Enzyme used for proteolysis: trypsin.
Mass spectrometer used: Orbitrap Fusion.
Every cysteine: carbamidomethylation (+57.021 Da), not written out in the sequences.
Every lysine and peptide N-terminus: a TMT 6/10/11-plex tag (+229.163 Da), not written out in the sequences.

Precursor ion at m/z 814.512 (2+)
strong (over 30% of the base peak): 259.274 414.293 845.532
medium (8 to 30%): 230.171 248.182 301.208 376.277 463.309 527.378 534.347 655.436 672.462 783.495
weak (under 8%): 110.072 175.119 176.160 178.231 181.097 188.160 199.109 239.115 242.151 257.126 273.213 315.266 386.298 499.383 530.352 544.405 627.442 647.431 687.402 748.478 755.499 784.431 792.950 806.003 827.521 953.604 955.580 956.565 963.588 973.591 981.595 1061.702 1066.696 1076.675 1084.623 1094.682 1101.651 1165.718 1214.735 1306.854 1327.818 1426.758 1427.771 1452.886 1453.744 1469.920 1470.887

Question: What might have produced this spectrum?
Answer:
1. ALLQQPTIASK, 99%

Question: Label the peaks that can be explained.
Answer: 376.277 is y1 +K, 463.309 is y2 +S, 534.347 is y3 +A, 647.431 is y4 +I, 748.478 is y5 +T, 845.532 is y6 +P, 973.591 is y7 +Q, 1101.651 is y8 +Q, 1214.735 is y9 +L, 1327.818 is y10 +L, 301.208 is b1 +A, 414.293 is b2 +L, 527.378 is b3 +L, 655.436 is b4 +Q, 783.495 is b5 +Q, 981.595 is b7 +PT, 1094.682 is b8 +I, 1165.718 is b9 +A, 827.521 is y6-H2O, 955.580 is y7-H2O, 956.565 is y7-NH3, 1084.623 is y8-NH3, 963.588 is b7-H2O, 1076.675 is b8-H2O, 273.213 is a1, 386.298 is a2, 499.383 is a3, 627.442 is a4, 755.499 is a5, 953.604 is a7, 806.003 is precursor-NH3^2, 181.097 is int(PT-H2O), 199.109 is int(PT), 242.151 is int(LQ), 257.126 is int(QQ), 230.171 is tag ion

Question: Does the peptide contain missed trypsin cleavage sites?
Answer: None were missed.

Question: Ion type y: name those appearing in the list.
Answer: y1, y2, y3, y4, y5, y6, y7, y8, y9 and y10.

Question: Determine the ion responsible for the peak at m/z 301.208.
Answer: m/z 301.208 = b1; the first residue (A), charge 1+.

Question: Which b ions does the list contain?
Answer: b1, b2, b3, b4, b5, b7, b8 and b9.